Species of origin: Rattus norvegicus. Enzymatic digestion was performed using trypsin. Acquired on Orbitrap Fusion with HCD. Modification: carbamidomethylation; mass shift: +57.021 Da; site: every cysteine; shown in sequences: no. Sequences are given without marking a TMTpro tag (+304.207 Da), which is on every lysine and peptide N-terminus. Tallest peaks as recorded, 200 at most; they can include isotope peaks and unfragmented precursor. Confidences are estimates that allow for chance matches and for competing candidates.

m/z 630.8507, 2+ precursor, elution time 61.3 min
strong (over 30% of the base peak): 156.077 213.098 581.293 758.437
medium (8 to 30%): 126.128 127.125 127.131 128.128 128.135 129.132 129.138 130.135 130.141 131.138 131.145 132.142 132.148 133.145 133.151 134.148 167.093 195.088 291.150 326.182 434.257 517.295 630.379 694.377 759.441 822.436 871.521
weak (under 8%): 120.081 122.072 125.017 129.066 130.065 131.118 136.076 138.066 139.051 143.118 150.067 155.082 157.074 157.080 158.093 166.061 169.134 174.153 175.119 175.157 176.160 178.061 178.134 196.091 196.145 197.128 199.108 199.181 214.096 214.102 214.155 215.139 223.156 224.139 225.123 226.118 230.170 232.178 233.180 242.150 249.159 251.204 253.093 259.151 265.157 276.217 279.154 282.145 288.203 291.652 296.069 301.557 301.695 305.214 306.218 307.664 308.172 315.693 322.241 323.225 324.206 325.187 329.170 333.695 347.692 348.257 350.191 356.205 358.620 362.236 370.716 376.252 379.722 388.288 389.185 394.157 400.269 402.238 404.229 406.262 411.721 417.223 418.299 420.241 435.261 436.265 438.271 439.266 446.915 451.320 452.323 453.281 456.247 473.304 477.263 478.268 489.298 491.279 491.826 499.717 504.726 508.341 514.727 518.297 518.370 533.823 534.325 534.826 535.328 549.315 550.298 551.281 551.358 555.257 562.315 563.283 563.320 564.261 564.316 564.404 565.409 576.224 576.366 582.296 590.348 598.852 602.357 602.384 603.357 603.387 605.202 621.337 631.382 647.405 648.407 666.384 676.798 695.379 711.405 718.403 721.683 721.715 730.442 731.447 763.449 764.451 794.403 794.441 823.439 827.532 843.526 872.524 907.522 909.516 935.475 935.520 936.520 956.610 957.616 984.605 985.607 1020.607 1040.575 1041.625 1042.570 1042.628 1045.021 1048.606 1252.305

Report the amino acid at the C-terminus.
H, that is, histidine.

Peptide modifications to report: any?
Yes, it carries oxidation on M2.

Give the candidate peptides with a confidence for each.
EM[Oxidation]LQLLGH
Probability: 0.99

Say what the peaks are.
126.13 is tag reporter; 127.13 is tag reporter; 127.13 is tag reporter; 128.13 is tag reporter; 128.14 is tag reporter; 129.13 is tag reporter; 129.14 is tag reporter; 130.14 is tag reporter; 130.14 is tag reporter; 131.14 is tag reporter; 131.15 is tag reporter; 132.14 is tag reporter; 132.15 is tag reporter; 133.15 is tag reporter; 133.15 is tag reporter; 134.15 is tag reporter; 138.07 is y1-H2O+; 156.08 is y1+; 157.08 is y1+ isotope; 195.09 is y2-H2O+; 196.09 is y2-H2O+ isotope; 213.10 is y2+; 214.10 is y2+ isotope; 214.16 is int(LQ-CO); 242.15 is int(LQ); 305.21 is whole tag; 306.22 is whole tag isotope; 308.17 is y3-H2O+; 326.18 is y3+; 389.19 is int(M[Oxidation]LQ); 406.26 is a1+; 434.26 is b1+; 435.26 is b1+ isotope; 436.27 is b1+ 2nd isotope; 439.27 is y4+; 517.30 is b2-CH4SO+; 518.30 is b2-CH4SO+ isotope; 550.30 is y5-NH3+; 563.28 is b2-H2O+; 581.29 is b2+; 582.30 is b2+ isotope; 598.85 is precursor-CH4SO++; 630.38 is b3-CH4SO+; 631.38 is b3-CH4SO+ isotope; 666.38 is a3+; 694.38 is b3+; 695.38 is b3+ isotope; 758.44 is b4-CH4SO+; 759.44 is b4-CH4SO+ isotope; 763.45 is y7-CH4SO+; 764.45 is y7-CH4SO+ isotope; 794.44 is a4+; 822.44 is b4+; 823.44 is b4+ isotope; 871.52 is b5-CH4SO+; 872.52 is b5-CH4SO+ isotope; 907.52 is a5+; 935.52 is b5+; 936.52 is b5+ isotope; 984.61 is b6-CH4SO+; 985.61 is b6-CH4SO+ isotope; 1020.61 is a6+; 1041.63 is b7-CH4SO+; 1042.63 is b7-CH4SO+ isotope; 1048.61 is b6+

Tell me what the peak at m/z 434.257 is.
The ion b1+ gives the peak at m/z 434.257; it corresponds to the first residue (E), charge 1+.

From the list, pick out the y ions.
y1, y2, y3 and y4.

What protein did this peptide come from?
NADPH:adrenodoxin oxidoreductase, mitochondrial (Fdxr, P56522), residues 487 to 494.

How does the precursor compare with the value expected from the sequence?
Referenced to the computed m/z of 630.8507, the error is 0.0 ppm.